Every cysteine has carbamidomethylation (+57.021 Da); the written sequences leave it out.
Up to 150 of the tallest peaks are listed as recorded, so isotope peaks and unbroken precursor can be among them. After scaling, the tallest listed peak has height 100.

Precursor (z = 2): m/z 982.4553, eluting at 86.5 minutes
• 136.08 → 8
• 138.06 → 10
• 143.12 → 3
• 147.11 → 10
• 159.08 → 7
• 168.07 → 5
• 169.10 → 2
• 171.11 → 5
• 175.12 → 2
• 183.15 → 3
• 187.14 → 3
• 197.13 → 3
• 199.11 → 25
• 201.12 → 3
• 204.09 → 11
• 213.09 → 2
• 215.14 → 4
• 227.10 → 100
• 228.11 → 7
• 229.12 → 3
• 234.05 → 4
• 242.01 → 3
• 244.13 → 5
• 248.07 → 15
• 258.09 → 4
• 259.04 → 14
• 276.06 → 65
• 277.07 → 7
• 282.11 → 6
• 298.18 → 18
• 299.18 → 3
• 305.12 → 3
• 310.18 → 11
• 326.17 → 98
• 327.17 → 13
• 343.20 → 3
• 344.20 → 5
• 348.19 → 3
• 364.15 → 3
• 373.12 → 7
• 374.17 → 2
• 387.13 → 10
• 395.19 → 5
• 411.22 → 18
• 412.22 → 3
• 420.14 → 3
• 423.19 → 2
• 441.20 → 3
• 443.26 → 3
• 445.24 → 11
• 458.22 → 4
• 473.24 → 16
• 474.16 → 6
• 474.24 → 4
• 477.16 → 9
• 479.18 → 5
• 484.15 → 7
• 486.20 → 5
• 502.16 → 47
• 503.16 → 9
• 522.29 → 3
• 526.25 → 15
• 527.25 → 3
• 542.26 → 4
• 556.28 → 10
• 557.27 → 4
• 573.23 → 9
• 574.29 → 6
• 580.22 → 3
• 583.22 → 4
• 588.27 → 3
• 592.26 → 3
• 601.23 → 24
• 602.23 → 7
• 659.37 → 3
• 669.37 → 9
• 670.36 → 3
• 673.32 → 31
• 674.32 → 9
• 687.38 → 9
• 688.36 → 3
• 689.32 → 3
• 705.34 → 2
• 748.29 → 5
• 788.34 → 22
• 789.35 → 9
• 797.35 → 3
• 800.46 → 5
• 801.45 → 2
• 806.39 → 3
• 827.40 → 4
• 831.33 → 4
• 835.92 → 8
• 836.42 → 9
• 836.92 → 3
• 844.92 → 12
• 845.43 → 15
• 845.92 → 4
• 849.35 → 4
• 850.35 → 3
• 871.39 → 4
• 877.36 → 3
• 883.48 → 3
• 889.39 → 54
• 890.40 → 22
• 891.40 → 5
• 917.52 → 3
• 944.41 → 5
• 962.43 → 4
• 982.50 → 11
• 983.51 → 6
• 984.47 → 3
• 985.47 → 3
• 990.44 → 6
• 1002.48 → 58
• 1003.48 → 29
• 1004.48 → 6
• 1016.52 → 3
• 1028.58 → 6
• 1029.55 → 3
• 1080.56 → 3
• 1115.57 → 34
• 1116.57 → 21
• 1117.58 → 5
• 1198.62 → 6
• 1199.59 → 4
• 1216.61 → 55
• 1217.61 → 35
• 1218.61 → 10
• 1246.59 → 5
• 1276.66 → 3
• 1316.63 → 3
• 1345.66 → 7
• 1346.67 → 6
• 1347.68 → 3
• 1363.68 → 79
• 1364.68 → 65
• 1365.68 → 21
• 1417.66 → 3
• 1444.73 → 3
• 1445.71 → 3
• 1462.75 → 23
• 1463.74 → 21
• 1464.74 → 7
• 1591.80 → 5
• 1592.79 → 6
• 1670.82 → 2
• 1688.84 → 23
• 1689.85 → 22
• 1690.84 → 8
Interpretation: DCPEVFTLLTDFDTYK (confidence 0.99)
Modified residues: only the fixed ones
Elemental formula: C89H130N18O30S
Share of listed intensity explained: 81%
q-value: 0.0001
Observed mass: 1962.896 Da
Order not shown by the fragments: D1-C2
Annotated peaks: 136.08 is imm Y | 147.11 is y1 | 187.14 is internal TL-CO | 197.13 is internal TL-H2O | 199.11 is internal PE-CO | 201.12 is internal EV-CO | 215.14 is internal TL | 227.10 is internal PE | 228.11 is internal PE isotope | 229.12 is internal EV | 248.07 is a2 | 258.09 is internal CP | 276.06 is b2 | 277.07 is b2 isotope | 310.18 is y2 | 326.17 is internal PEV | 327.17 is internal PEV isotope | 348.19 is internal VFT | 364.15 is internal TDF | 373.12 is b3 | 387.13 is internal CPE | 411.22 is y3 | 412.22 is y3 isotope | 473.24 is internal PEVF | 474.16 is a4 | 474.24 is internal PEVF isotope | 479.18 is internal TDFD | 484.15 is b4-H2O | 486.20 is internal CPEV | 502.16 is b4 | 503.16 is b4 isotope | 526.25 is y4 | 527.25 is y4 isotope | 573.23 is a5 | 583.22 is b5-H2O | 601.23 is b5 | 602.23 is b5 isotope | 673.32 is y5 | 674.32 is y5 isotope | 788.34 is y6 | 789.35 is y6 isotope | 831.33 is b7-H2O | 835.92 is y14-H2O^2+ | 836.42 is y14-H2O^2+ isotope | 836.92 is y14-H2O^2+ 2nd isotope | 844.92 is y14^2+ | 845.43 is y14^2+ isotope | 845.92 is y14^2+ 2nd isotope | 849.35 is b7 | 850.35 is b7 isotope | 871.39 is y7-H2O | 889.39 is y7 | 890.40 is y7 isotope | 891.40 is y7 2nd isotope | 944.41 is b8-H2O | 962.43 is b8 | 984.47 is y8-H2O | 985.47 is y8-H2O isotope | 1002.48 is y8 | 1003.48 is y8 isotope | 1004.48 is y8 2nd isotope | 1115.57 is y9 | 1116.57 is y9 isotope | 1117.58 is y9 2nd isotope | 1199.59 is y10-NH3 | 1216.61 is y10 | 1217.61 is y10 isotope | 1218.61 is y10 2nd isotope | 1345.66 is y11-H2O | 1346.67 is y11-H2O isotope | 1347.68 is y11-H2O 2nd isotope | 1363.68 is y11 | 1364.68 is y11 isotope | 1365.68 is y11 2nd isotope | 1444.73 is y12-H2O | 1462.75 is y12 | 1463.74 is y12 isotope | 1464.74 is y12 2nd isotope | 1591.80 is y13 | 1592.79 is y13 isotope | 1688.84 is y14 | 1689.85 is y14 isotope | 1690.84 is y14 2nd isotope

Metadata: The specimen is from Psylliodes chrysocephalus. The sample: material: whole body, adult females (pool of 4). Protein cleavage by trypsin. Note that the data were acquired on Q Exactive with HCD fragmentation.